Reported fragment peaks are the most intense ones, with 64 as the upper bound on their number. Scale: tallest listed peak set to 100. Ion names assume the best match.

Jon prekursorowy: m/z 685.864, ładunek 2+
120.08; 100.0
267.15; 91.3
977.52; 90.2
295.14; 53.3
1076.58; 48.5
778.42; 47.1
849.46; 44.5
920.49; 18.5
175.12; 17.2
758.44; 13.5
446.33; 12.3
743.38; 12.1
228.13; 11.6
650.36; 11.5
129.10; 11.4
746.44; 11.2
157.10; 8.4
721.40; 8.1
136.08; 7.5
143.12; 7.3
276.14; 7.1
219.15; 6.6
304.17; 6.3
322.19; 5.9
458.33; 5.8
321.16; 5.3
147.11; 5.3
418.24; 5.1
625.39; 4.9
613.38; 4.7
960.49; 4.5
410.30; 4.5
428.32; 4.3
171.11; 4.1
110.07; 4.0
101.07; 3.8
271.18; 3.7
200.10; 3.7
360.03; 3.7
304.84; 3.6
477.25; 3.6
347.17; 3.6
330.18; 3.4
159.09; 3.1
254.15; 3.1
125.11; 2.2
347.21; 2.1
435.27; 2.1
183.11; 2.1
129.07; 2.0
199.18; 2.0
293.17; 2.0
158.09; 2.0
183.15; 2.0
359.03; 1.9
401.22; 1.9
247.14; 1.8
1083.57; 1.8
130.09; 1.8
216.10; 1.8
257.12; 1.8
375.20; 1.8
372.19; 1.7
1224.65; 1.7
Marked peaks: Imm-F 120.08, a2 267.15, y10 977.52, b2 295.14, y11 1076.58, y7 778.42, y8 849.46, y9 920.49, y1 175.12, internal VGA 228.13, y5 650.36, internal VG-CO 129.10, internal VG 157.10, y6 721.40, internal FV-CO 219.15, internal FVG 304.17, y2 322.19, y3-NH3 418.24, y10-NH3 960.49, Imm-Q 101.07, internal GAA 200.10, y3 435.27, internal GA 129.07, y1-NH3 158.09, internal FV 247.14, internal SQ 216.10, internal GAAG 257.12, internal FVGA 375.20
Possible sequences:
- FFVGAAGASQLFR | 99%
Mods: none
Calculated mass: 1369.7143 Da
Source protein: Mitochondrial pyruvate carrier 2 (MPC2, O95563)
Residues the ladder does not order: S9-Q10

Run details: Sample organism: Homo sapiens. The sample: material: liver tissue; method: LC-MS/MS, Q Exactive HF. Dissociation method: HCD.